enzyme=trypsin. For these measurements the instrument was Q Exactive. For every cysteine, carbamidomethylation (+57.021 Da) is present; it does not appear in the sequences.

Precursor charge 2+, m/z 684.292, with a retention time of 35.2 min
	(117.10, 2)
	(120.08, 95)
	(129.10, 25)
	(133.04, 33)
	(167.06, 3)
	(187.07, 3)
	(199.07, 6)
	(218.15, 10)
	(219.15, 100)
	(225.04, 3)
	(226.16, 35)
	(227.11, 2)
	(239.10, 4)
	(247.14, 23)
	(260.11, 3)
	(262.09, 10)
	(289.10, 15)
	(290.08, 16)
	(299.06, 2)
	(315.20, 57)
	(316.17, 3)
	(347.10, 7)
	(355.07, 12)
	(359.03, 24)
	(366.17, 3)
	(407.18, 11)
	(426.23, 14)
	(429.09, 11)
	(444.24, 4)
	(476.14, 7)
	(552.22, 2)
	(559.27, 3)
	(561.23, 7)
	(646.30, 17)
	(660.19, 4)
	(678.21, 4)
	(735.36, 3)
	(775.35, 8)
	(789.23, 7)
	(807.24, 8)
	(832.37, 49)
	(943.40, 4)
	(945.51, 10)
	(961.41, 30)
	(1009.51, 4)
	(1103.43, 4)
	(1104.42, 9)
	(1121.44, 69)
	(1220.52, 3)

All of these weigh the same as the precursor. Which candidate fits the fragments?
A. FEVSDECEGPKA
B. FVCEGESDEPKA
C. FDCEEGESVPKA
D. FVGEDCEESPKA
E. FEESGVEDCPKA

Answer: B

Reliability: confident
Peak assignments: 219.15: a2, 120.08: imm(F), 1121.44: y10, 315.20: y3, 832.37: y8, 226.16: internal PK, 133.04: imm(C(cam)), 961.41: y9, 247.14: b2, 646.30: y6, 290.08: internal CE, 426.23: y4-H2O, 407.18: b3, 262.09: internal CE-CO, 218.15: y2, 1104.42: y10-NH3, 775.35: y7, 347.10: internal CEG, 561.23: y10(2+), 476.14: internal CEGE, 444.24: y4, 943.40: y9-H2O, 1103.43: y10-H2O, 260.11: internal VC, 559.27: y5, 187.07: internal EG, 1220.52: y11, 552.22: y10-H2O(2+)